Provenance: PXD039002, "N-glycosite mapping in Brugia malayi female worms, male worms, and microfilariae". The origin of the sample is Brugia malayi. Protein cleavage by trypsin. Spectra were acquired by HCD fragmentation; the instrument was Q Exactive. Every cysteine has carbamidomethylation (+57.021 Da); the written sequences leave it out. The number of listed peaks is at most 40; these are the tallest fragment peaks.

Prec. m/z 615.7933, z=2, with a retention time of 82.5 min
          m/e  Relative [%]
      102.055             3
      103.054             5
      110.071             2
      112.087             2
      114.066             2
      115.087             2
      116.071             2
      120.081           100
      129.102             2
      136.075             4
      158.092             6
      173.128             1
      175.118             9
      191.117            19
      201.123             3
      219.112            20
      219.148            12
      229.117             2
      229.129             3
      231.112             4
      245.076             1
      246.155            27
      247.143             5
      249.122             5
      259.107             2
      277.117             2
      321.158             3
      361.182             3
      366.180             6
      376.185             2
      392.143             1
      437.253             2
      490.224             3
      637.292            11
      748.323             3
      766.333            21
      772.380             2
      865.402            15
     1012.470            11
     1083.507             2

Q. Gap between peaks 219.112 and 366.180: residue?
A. They sit 147.068 apart, and that matches phenylalanine (F) (residue mass 147.068).

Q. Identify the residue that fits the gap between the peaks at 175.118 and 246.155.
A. The difference is 71.037, which corresponds to alanine (A), residue mass 71.037.

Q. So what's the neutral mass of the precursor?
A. 1229.572 Da; that is (m/z − 1.00728) times 2.

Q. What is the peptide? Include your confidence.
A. FAFVEFEDAR
Confidence in the match: confident

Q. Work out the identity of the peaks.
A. 175.118 (y1) | 246.155 (y2) | 361.182 (y3) | 490.224 (y4) | 637.292 (y5) | 766.333 (y6) | 865.402 (y7) | 1012.470 (y8) | 1083.507 (y9) | 219.112 (b2) | 366.180 (b3) | 158.092 (y1-NH3) | 229.129 (y2-NH3) | 748.323 (y6-H2O) | 191.117 (a2) | 201.123 (internal VE-CO) | 219.148 (internal FV-CO) | 229.117 (internal VE) | 245.076 (internal ED) | 247.143 (internal FV) | 249.122 (internal EF-CO) | 259.107 (internal EF-H2O) | 277.117 (internal EF) | 376.185 (internal FVE) | 392.143 (internal FED) | 102.055 (immonium E) | 112.087 (immonium R-NH3) | 120.081 (immonium F)

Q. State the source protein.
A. Bm9635, isoform a (Bma-rsp-3.1, A0A0K0JZZ0), residues 44 to 53; it is shared, with other genes numbering 2.